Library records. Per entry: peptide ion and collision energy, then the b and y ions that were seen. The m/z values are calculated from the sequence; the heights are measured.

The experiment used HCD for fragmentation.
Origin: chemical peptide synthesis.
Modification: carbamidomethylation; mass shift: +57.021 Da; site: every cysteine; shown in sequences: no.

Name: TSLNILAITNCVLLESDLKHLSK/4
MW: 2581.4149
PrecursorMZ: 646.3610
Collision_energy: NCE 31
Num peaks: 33
147.113 12 y1
189.087 26 b2
234.145 25 y2
302.171 3 b3
347.229 16 y3
363.237 8 y6 2+
416.214 37 b4
428.250 14 y11 3+
464.267 10 y8 2+
484.288 47 y4
514.617 5 y13 3+
528.788 12 y9 2+
529.298 77 b5
585.330 39 y10 2+
612.383 20 y5
641.872 81 y11 2+
642.382 75 b6
691.406 44 y12 2+
713.419 49 b7
725.467 17 y6
771.421 57 y13 2+
826.503 11 b8
840.494 13 y7
878.967 100 y15 2+
927.526 54 y8
935.509 22 y16 2+
971.027 36 y17 2+
1027.569 7 y18 2+
1056.568 53 y9
1169.652 40 y10
1282.737 35 y11
1381.805 9 y12
1541.836 2 y13

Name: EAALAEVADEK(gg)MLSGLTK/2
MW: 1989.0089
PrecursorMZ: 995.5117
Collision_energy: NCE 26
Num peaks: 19
248.160 21 y2
272.124 24 b3
385.208 16 b4
456.245 22 b5
505.298 30 y5
585.288 27 b6
618.382 16 y6
684.356 23 b7
749.423 16 y7
859.953 21 y15 2+
895.472 18 y16 2+
991.560 20 y8
1120.603 23 y9
1235.630 37 y10
1241.601 22 b11
1306.667 100 y11
1405.736 37 y12
1534.778 27 y13
1605.815 22 y14

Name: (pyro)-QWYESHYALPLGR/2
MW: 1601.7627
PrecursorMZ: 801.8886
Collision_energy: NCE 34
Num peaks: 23
175.119 12 y1
232.140 9 y2
298.119 7 b2
345.224 5 y3
442.277 100 y4
461.182 17 b3
463.764 21 y8 2+
507.280 9 y9 2+
555.361 30 y5
571.801 4 y10 2+
590.225 5 b4
626.398 64 y6
653.333 6 y11 2+
677.257 3 b5
789.462 74 y7
814.315 19 b6
926.521 25 y8
977.379 14 b7
1013.553 24 y9
1048.416 20 b8
1142.595 10 y10
1161.500 8 b9
1305.659 2 y11

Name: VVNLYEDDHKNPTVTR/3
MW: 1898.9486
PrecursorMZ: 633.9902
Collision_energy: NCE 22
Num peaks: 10
199.144 27 b2
313.187 15 b3
426.271 8 b4
573.336 4 y5
656.318 12 y11 2+
664.318 4 b11 2+
737.850 46 y12 2+
794.392 19 y13 2+
851.413 100 y14 2+
900.947 8 y15 2+

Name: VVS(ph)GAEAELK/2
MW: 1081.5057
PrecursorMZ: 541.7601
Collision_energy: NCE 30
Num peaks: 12
147.113 22 y1
199.144 54 b2
260.197 31 y2
366.142 9 b3
389.239 8 y3
460.277 17 y4
492.226 15 y9 2+
589.319 22 y5
660.356 13 y6
717.378 36 y7
884.376 100 y8
983.445 4 y9

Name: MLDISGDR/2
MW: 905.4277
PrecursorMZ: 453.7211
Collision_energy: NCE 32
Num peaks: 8
175.119 19 y1
245.132 13 b2
347.167 6 y3
360.159 17 b3
434.199 33 y4
547.283 39 y5
662.310 100 y6
775.394 26 y7

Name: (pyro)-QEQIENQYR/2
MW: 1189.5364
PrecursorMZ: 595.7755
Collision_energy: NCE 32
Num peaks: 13
175.119 15 y1
241.082 21 b2
338.182 16 y2
355.167 1 y5 2+
369.140 98 b3
411.709 1 y6 2+
466.241 13 y3
482.225 8 b4
580.284 50 y4
709.326 100 y5
822.410 34 y6
853.369 2 b7
950.469 3 y7

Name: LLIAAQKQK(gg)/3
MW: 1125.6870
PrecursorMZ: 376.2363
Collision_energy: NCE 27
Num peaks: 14
227.175 100 b2
261.156 15 y1
323.188 5 y4 2+
340.259 6 b3
358.706 20 y5 2+
389.214 21 y2
394.225 16 y6 2+
411.297 3 b4
450.767 10 y7 2+
482.334 2 b5
517.309 54 y3
645.368 25 y4
716.405 83 y5
787.442 97 y6